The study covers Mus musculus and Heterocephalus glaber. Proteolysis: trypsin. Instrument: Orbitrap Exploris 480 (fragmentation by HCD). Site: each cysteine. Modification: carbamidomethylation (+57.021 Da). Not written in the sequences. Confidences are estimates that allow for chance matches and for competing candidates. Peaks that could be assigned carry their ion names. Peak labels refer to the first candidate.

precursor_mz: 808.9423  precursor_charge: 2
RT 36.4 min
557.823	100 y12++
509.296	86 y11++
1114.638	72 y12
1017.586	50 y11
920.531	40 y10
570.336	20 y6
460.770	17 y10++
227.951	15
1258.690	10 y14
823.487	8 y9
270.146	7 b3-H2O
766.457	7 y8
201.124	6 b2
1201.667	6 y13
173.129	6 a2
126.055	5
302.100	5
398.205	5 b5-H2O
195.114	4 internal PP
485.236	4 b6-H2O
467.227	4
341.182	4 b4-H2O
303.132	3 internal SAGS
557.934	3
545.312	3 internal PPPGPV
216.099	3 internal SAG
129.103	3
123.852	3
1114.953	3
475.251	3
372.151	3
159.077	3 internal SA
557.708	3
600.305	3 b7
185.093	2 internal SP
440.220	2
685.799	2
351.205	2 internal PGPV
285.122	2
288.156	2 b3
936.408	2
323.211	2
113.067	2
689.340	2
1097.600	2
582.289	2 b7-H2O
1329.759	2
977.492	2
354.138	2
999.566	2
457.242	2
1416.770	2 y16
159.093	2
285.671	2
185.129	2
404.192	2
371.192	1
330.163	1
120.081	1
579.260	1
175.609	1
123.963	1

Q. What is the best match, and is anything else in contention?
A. SLSAGSPPPGPVPAGGLR
Conf.: 99%

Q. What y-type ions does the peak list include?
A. y6, y8, y9, y10, y11, y12, y13, y14 and y16.

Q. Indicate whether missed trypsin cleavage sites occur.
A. Zero.